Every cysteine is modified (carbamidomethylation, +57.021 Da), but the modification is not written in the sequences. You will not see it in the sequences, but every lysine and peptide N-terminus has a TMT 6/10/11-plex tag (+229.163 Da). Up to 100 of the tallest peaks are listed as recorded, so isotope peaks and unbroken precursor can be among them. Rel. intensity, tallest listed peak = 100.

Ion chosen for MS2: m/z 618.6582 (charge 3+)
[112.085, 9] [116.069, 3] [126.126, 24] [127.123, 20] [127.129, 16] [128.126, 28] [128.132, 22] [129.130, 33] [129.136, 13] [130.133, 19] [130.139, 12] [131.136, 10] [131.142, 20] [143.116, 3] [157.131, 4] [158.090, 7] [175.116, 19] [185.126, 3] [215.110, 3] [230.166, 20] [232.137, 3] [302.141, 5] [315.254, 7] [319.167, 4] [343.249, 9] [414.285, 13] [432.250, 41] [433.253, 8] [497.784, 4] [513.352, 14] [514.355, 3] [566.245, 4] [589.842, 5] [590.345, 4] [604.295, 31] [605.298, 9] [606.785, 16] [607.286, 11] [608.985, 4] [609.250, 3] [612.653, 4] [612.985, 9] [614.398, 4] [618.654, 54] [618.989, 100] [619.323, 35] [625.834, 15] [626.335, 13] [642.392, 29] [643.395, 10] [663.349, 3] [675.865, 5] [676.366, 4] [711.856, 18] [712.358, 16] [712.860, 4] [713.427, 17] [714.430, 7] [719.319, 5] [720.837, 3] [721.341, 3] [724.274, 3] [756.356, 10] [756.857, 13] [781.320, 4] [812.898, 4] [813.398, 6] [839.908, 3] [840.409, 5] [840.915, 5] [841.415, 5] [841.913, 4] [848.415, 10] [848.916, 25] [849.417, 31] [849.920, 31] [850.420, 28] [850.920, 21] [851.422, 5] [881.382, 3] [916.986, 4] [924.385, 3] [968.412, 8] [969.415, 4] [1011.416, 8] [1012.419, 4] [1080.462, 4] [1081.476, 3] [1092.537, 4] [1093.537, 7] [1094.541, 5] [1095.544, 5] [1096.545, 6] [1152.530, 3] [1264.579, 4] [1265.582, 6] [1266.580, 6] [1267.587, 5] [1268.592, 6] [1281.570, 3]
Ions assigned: no ion series assigned
Peptide matches: not identified
Neutral mass: 1852.953 Da

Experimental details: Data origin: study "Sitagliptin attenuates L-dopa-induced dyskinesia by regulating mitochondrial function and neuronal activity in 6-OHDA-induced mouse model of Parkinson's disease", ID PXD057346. The sample derives from Mus musculus. The protein sample was treated with trypsin for digestion. Peptides were fragmented with HCD and the spectra were recorded on Orbitrap Exploris 240.